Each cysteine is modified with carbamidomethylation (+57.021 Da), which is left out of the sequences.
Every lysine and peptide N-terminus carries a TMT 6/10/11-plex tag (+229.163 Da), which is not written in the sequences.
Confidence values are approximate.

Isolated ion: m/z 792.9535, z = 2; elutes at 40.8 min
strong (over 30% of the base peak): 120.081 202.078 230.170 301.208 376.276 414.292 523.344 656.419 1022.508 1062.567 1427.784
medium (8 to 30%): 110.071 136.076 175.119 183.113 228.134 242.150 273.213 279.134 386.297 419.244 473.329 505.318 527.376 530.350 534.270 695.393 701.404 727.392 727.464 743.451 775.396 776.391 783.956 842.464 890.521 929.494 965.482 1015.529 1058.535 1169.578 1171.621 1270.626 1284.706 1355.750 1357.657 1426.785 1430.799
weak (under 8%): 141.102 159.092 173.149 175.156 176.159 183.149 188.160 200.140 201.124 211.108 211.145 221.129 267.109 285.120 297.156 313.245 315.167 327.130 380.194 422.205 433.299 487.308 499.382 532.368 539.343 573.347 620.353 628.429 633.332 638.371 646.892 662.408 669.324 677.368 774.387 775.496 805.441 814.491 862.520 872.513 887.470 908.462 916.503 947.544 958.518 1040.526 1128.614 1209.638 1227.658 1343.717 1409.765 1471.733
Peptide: ALIESFGDFK
Conf.: secure
Modified residues: only the fixed ones
Elemental formula: C69[13C]8H119N13[15N]2O20
Theoretical neutral mass: 1583.8965 Da
Share of listed intensity explained: 50%
Measured neutral mass: 1583.892 Da
Order not fixed by the main ion series: none
Assignments:
| m/z | ion |
|---|---|
| 120.081 | imm F |
| 230.170 | whole tag |
| 273.213 | a1 |
| 301.208 | b1 |
| 376.276 | y1 |
| 386.297 | a2 |
| 414.292 | b2 |
| 499.382 | a3 |
| 523.344 | y2 |
| 527.376 | b3 |
| 638.371 | y3 |
| 656.419 | b4 |
| 695.393 | y4 |
| 743.451 | b5 |
| 783.956 | precursor-H2O(2+) |
| 842.464 | y5 |
| 862.520 | a6 |
| 872.513 | b6-H2O |
| 890.521 | b6 |
| 929.494 | y6 |
| 947.544 | b7 |
| 1040.526 | y7-H2O |
| 1058.535 | y7 |
| 1062.567 | b8 |
| 1171.621 | y8 |
| 1209.638 | b9 |
| 1284.706 | y9 |

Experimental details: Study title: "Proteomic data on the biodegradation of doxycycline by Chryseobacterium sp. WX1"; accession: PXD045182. Taxon: Chryseobacterium sp. P567. Enzyme used for proteolysis: trypsin. How were the spectra acquired? On Orbitrap Exploris 480, using HCD.